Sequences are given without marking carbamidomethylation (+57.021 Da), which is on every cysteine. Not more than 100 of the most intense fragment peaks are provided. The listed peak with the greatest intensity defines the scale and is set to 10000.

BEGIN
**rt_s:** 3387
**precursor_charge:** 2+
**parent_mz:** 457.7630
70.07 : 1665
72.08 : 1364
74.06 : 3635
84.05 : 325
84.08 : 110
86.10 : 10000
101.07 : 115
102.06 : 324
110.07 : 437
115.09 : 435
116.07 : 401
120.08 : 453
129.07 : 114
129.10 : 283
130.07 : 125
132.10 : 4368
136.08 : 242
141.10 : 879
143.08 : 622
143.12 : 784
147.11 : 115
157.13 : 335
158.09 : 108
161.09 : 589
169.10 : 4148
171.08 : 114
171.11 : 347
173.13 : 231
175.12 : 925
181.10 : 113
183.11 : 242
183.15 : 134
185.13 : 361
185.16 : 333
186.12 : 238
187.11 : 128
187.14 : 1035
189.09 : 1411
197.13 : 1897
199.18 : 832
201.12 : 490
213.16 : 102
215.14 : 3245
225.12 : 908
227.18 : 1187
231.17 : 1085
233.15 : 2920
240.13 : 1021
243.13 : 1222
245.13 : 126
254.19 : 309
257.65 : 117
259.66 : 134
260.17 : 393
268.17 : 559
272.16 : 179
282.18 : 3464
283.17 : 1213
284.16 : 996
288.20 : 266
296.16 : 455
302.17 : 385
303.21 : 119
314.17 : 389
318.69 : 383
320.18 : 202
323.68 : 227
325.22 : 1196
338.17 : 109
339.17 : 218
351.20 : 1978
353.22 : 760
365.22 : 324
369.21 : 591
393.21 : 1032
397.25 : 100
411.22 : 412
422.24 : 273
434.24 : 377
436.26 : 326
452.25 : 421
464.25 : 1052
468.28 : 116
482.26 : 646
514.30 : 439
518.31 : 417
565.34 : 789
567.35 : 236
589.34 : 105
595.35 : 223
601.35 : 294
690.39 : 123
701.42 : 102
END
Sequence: ELAPALSTL - near certain
Modified residues: none | Formula: C41H71N9O14 | Intensity explained: 53% | From protein: Luciferase-like domain-containing protein (FRAAL0072, Q0RUI5) | Order not shown by the fragments: E1-L2
Peak assignments: 70.07 -> immonium P | 74.06 -> immonium T | 84.05 -> immonium E-H2O | 86.10 -> immonium L/I | 102.06 -> a1 | 132.10 -> y1 | 215.14 -> a2 | 225.12 -> b2-H2O | 233.15 -> y2 | 240.13 -> internal-APA | 243.13 -> b2 | 272.16 -> internal-ALS | 282.18 -> internal-LAP | 296.16 -> b3-H2O | 302.17 -> y3-H2O | 314.17 -> b3 | 320.18 -> y3 | 353.22 -> internal-LAPA | 369.21 -> internal-PALS | 393.21 -> b4-H2O | 411.22 -> b4 | 464.25 -> b5-H2O | 482.26 -> b5 | 567.35 -> a6 | 595.35 -> b6 | 601.35 -> y6

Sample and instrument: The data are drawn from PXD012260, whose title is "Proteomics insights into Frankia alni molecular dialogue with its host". Species sampled: Frankia alni ACN14a. Conditions of this sample: strain: ACN14a. Cleavage enzyme: trypsin. Data were collected on Q Exactive.